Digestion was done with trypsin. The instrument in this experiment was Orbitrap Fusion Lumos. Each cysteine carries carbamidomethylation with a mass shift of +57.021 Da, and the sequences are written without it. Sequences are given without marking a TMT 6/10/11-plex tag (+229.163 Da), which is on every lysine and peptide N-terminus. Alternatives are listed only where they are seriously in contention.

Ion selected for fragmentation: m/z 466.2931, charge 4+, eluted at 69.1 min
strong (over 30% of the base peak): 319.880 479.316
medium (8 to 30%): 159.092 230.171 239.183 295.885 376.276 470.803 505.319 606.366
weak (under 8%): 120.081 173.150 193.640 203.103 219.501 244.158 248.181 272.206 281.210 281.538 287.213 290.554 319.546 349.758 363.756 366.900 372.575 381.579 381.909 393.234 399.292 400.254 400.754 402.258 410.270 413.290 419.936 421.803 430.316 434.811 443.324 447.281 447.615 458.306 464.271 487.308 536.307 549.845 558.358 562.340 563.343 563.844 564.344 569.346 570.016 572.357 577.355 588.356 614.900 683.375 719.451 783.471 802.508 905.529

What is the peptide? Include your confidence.
#1 RKVDWLTEK - high

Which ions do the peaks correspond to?
imm W (159.092), b1++ (193.640), whole tag (230.171), y2-H2O++ (244.158), b3+++ (281.538), b4+++ (319.880), b2-NH3++ (363.756), y1+ (376.276), b5+++ (381.909), b3-NH3++ (413.290), b3++ (421.803), b4-NH3++ (470.803), b4++ (479.316), y2-H2O+ (487.308), y2+ (505.319), b5-NH3++ (563.844), b5-NH3++ iso1 (564.344), b5++ (572.357), y3-H2O+ (588.356), y3+ (606.366), y4+ (719.451), y5+ (905.529)

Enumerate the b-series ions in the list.
b1, b3, b4 and b5.

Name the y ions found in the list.
y1, y2, y3, y4 and y5.